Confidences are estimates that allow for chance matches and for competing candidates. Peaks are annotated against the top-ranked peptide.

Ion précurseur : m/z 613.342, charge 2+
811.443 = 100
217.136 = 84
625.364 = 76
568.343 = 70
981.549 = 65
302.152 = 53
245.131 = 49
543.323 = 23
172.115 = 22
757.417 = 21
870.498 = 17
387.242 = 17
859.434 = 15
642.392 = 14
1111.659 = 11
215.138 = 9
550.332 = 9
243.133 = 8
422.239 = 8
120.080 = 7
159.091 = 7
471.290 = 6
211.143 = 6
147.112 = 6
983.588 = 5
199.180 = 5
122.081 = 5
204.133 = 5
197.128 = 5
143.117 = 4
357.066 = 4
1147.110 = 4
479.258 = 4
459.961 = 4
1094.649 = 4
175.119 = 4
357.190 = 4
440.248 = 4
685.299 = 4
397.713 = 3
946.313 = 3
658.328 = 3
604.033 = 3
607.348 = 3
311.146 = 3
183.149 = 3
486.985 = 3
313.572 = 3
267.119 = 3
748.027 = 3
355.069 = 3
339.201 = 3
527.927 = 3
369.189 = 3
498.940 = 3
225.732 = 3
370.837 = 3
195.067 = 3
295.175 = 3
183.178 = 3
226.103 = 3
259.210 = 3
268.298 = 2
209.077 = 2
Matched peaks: y8 811.443; a2 217.136; y7 625.364; y6 568.343; y10 981.549; b3 302.152; b2 245.131; int. PPGIG 422.239; W immonium 159.091; y5 471.290; y1 147.112; y2 204.133; int. GIW 357.190; y8-NH3 2+ 397.713
Proposed sequence: MIGIWGPPGIGK (prob. 0.99)
Elemental formula: C58H92N14O13S
Monoisotopic mass: 1224.6689 Da
Matched intensity: 64%
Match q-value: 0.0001
Neutral mass: 1224.669 Da
Order not shown by the fragments: M1-I2, P8-I10

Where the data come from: Origin (species): Arabidopsis thaliana. Experimental condition: strain: Col-0; extract: anti-YFP co-immunoprecipitate. Protease: trypsin. Instrument | Q Exactive. Charge deconvolution was applied to those fragments whose charge was readable.